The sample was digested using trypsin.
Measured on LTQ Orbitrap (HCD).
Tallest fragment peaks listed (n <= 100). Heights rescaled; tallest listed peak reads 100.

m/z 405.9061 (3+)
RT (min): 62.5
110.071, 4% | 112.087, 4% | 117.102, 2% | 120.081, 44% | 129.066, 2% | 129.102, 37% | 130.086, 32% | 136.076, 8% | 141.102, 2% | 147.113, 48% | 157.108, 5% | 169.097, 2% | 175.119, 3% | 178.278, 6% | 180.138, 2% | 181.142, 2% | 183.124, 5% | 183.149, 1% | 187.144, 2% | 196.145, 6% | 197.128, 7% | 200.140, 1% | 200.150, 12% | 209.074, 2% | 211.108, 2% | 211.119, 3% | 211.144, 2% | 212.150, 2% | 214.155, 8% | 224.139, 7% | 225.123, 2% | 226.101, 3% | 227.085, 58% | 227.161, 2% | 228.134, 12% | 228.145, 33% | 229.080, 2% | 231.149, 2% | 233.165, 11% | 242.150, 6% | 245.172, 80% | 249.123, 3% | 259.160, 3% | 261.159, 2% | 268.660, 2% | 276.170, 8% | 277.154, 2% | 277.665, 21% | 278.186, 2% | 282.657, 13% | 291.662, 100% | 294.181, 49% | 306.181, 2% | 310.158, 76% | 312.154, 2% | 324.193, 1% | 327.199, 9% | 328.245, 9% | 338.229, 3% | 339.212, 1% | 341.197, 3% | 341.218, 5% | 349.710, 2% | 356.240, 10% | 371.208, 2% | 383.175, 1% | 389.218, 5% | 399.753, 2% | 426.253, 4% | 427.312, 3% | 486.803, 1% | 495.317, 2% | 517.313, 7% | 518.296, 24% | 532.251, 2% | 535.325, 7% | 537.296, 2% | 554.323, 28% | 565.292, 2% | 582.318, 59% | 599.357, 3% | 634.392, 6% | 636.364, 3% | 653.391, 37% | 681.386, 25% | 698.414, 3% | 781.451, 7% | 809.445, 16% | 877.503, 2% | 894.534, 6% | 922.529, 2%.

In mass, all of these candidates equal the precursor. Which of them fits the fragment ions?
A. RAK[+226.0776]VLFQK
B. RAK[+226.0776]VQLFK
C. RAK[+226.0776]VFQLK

The answer is RAK[+226.0776]VQLFK, option B. b and y ion matches: 8 for A, 11 for B and 8 for C.

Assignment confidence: 90%
Peak annotations:
112.087,immonium R-17
120.081,immonium F
129.102,y1-18
130.086,y1-17
147.113,y1
200.140,internal VQ-28
200.150,a2
211.119,b2-17
214.155,internal QL-28
228.134,internal VQ
228.145,b2
233.165,internal LF-28
242.150,internal QL
261.159,internal LF
276.170,y2-18
277.154,y2-17
282.657,b3-18^2
291.662,b3^2
294.181,y2
341.197,b4^2
341.218,internal VQL
389.218,internal QLF
517.313,y4-18
518.296,y4-17
535.325,y4
554.323,a3
565.292,b3-17
582.318,b3
634.392,y5
653.391,a4
681.386,b4
781.451,a5
809.445,b5
894.534,a6
922.529,b6